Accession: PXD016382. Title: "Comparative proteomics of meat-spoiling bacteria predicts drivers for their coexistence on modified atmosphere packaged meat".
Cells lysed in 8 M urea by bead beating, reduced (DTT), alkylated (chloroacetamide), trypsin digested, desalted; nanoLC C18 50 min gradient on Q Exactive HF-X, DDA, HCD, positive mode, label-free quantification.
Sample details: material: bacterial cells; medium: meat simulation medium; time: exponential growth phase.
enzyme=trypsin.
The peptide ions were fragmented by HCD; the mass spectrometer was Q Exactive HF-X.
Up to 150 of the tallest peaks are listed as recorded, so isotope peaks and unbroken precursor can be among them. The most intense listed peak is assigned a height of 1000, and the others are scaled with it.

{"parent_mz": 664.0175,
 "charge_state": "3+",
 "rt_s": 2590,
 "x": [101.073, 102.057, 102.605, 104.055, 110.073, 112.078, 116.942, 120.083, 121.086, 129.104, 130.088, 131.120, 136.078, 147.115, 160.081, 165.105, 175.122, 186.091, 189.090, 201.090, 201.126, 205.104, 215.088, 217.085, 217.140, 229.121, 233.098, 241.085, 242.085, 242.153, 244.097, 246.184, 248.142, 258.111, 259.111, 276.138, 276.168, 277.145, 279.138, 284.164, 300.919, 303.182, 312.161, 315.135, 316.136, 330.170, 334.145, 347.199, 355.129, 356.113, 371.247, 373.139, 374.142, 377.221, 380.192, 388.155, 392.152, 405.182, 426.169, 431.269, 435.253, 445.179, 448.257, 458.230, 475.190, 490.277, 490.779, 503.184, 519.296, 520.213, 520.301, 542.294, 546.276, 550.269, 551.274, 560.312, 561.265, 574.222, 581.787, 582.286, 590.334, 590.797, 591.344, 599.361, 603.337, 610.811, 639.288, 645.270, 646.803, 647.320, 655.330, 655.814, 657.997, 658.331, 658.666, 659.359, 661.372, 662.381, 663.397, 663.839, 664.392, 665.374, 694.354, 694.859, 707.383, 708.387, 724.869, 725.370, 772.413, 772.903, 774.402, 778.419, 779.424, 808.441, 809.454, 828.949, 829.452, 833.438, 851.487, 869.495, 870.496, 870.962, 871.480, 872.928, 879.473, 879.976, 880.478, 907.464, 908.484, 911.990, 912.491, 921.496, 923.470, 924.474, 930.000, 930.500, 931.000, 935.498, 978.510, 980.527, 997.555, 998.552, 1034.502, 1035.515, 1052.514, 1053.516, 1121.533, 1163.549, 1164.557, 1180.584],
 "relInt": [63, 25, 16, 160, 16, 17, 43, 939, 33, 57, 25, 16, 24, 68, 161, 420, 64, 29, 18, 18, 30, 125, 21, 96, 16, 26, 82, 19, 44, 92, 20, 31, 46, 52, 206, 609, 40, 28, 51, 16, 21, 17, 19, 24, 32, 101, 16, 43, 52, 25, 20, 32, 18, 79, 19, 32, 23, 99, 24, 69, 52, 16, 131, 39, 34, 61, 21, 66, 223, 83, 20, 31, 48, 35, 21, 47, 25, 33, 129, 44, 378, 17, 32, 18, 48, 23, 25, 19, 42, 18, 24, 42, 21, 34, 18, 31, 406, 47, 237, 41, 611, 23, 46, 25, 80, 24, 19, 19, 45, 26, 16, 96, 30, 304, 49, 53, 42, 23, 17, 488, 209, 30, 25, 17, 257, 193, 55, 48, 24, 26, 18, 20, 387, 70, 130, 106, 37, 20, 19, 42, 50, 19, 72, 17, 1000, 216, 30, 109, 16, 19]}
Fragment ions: 147.115 is y1, 246.184 is y2, 431.269 is y4, 560.312 is y5, 707.383 is y6, 778.419 is y7, 907.464 is y8, 978.510 is y9, 694.354 is y13++, 772.413 is y14++, 828.949 is y15++, 879.473 is y16++, 930.000 is y17++, 233.098 is b2, 334.145 is b3, 603.337 is b5, 542.294 is b10++, 872.928 is b16++, 129.104 is y1-H2O, 130.088 is y1-NH3, 870.962 is y16-NH3++, 215.088 is b2-H2O, 316.136 is b3-H2O, 205.104 is a2, 315.135 is internal NAE, 371.247 is internal TLR, 101.073 is Imm-Q, 102.057 is Imm-E, 104.055 is Imm-M, 120.083 is Imm-F, 121.086 is Imm-F 13C, 694.859 is y13++ 13C, 708.387 is y6 13C, 779.424 is y7 13C, 829.452 is y15++ 13C, 879.976 is y16++ 13C, 880.478 is y16++ 13C2, 930.500 is y17++ 13C, 931.000 is y17++ 13C2
Leading candidate: MTTLRPPTNAEAFEGQVK
Confidence in the match: firm, 99%
Precursor error: +15.9 ppm; Neutral mass: 1989.031 Da
Looks chimeric with: FQEDFAAAATTR [z=2] - 175.122 is y1, 276.138 is b2, 377.221 is y3, 405.182 is b3, 448.257 is y4, 519.296 is y5, 520.213 is b4, 590.334 is y6, 661.372 is y7, 808.441 is y8, 923.470 is y9, 1052.514 is y10